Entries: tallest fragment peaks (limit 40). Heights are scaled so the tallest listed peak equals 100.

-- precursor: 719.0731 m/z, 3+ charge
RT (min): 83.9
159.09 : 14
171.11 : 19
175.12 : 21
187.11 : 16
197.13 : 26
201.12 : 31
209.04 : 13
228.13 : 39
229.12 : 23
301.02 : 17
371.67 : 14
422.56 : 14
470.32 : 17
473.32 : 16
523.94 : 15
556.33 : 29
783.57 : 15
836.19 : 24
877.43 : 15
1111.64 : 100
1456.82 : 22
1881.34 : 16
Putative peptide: AVGITAVSPTFPALELDVAKR (probable)
Formula: C98H163N25O29; Order not fixed by the main ion series: A1-V2, I4-S8, P9-F11, P12-D17, V18-K20
Annotated peaks: 171.11 (b2) | 175.12 (y1) | 187.11 (VS internal) | 201.12 (LD-CO internal) | 228.13 (b3) | 229.12 (LD internal) | 473.32 (y4) | 556.33 (y10++) | 1111.64 (y10) | 1456.82 (y13)

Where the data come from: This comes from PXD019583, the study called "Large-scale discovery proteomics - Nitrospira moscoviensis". The sample comes from Nitrospira moscoviensis. Conditions of this sample: run type: fraction series; strain: M-1; genome: NZ_CP011801.1; material: cells; medium: NOB mineral salts medium with nitrite; setting: membrane bioreactor, steady state; extract: soluble protein fraction, high pH reversed-phase fractionated; fraction: high pH fraction 7. For digestion, trypsin was used. Acquisition instrument: Q Exactive.